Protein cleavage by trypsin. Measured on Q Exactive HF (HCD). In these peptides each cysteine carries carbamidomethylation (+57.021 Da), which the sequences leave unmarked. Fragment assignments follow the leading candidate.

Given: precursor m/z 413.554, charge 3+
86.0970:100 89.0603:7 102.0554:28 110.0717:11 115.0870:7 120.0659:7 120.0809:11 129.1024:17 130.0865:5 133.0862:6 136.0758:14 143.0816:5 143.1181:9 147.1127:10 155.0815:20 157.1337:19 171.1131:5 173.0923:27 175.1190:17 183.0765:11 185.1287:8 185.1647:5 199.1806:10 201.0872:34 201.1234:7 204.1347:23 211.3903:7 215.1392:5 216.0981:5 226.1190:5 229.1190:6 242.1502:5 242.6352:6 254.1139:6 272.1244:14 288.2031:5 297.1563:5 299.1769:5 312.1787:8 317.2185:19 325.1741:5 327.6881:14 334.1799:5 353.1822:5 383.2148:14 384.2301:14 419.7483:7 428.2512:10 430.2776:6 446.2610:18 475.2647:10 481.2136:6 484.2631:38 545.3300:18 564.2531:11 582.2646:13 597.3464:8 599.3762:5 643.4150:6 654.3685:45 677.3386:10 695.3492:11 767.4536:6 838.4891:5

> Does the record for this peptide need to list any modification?
The answer is no.

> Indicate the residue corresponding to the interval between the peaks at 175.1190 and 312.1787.
The two peaks differ by 137.0597; this matches histidine (H), residue mass 137.0589.

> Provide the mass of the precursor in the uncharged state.
The m/z less the proton mass (1.00728), all multiplied by 3, is 1237.640 Da.

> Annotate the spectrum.
mz,ion
86.0970,imm L/I
102.0554,a1
110.0717,imm H
115.0870,internal-AA-CO
143.0816,internal-AA
143.1181,internal-LG-CO
157.1337,internal-AL-CO
171.1131,internal-LG
173.0923,a2
175.1190,y1
183.0765,b2-H2O
185.1287,internal-AL
201.0872,b2
215.1392,internal-LT
242.1502,internal-ALG
242.6352,y4²⁺
254.1139,b3-H2O
272.1244,b3
299.1769,y5²⁺
312.1787,y2
327.6881,y6²⁺
383.2148,y3
384.2301,y7²⁺
419.7483,y8²⁺
475.2647,y9-H2O²⁺
484.2631,y4
597.3464,y5
654.3685,y6
767.4536,y7
838.4891,y8

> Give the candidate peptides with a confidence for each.
EAAEALGLTAHR [99%]

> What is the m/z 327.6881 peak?
Ion: y6²⁺. m/z: 327.6881. Corresponds to the last 6 residues (GLTAHR), charge 2+.

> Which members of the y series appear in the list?
y1, y2, y3, y4, y5, y6, y7 and y8.

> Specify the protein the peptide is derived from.
Acetyl-coenzyme A carboxylase carboxyl transferase subunit alpha (accA, Q0KCA7), residues 243 to 254.